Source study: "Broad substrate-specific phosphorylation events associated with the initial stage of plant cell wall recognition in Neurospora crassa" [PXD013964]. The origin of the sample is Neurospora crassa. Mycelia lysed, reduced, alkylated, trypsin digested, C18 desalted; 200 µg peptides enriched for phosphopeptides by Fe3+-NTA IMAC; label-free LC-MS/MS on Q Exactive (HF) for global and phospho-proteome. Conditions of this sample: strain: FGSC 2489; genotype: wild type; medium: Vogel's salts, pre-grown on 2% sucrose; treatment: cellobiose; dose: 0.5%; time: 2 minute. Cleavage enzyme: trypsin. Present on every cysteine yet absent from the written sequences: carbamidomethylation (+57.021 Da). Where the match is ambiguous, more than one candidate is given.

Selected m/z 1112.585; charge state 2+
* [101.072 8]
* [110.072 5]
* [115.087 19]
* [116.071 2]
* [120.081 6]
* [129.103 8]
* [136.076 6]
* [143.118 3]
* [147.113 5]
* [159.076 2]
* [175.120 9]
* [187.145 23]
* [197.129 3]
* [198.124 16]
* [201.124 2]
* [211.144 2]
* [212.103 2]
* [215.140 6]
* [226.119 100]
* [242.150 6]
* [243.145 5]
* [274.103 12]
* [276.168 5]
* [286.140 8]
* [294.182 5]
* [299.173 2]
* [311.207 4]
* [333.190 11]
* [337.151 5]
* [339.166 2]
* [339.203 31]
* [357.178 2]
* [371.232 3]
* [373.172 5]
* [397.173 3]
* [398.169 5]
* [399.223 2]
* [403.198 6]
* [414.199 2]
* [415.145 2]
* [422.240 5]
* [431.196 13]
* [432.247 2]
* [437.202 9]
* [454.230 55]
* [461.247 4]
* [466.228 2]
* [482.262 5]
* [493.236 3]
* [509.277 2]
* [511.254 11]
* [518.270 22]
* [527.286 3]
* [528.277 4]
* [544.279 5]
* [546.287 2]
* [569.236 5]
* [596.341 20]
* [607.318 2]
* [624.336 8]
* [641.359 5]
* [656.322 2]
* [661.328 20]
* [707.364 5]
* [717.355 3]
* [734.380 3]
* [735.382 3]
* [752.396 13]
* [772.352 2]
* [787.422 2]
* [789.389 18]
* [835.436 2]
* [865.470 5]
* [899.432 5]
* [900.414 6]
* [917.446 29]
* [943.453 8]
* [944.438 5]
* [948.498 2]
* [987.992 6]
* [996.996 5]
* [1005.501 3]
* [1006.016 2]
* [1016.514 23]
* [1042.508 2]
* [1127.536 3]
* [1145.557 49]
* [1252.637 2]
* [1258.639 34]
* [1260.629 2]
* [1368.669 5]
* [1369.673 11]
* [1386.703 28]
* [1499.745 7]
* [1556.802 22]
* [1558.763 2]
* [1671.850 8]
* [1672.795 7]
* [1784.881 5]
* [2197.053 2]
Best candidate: TIPQLDGLQIEVQQE[Methyl]GQGTR
Conf.: 0.90
PTMs: methylation on E15
Molecular formula: C94H158N28O34
Monoisotopic mass: 2223.1495 Da
Cleavages seen: 15 of 19
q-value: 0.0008
Precursor neutral mass: 2223.155 Da
Matched peaks:
- Imm-Q, 101.072
- internal-GT, 159.076
- y(1), 175.120
- a(2), 187.145
- b(2)-H2O, 197.129
- internal-PQ-CO, 198.124
- internal-IP, 211.144
- b(2), 215.140
- internal-PQ, 226.119
- internal-QL, 242.150
- y(2), 276.168
- internal-LDG, 286.140
- b(3)-H2O, 294.182
- internal-GLQ, 299.173
- y(3), 333.190
- internal-IPQ, 339.203
- internal-QLD, 357.178
- internal-LDGL, 399.223
- internal-QLDG, 414.199
- b(4)-H2O, 422.240
- internal-PQLD, 454.230
- y(4), 461.247
- internal-PQLDG, 511.254
- y(5), 518.270
- internal-PQLDGL, 624.336
- y(6), 661.328
- b(7)-H2O, 707.364
- y(7)-NH3, 772.352
- y(7), 789.389
- y(8)-H2O, 899.432
- y(8)-NH3, 900.414
- y(8), 917.446
- y(18)-NH3^2, 996.996
- y(9), 1016.514
- y(10)-H2O, 1127.536
- y(10), 1145.557
- y(11), 1258.639
- y(12)-NH3, 1369.673
- y(12), 1386.703
- y(14), 1556.802
- y(15), 1671.850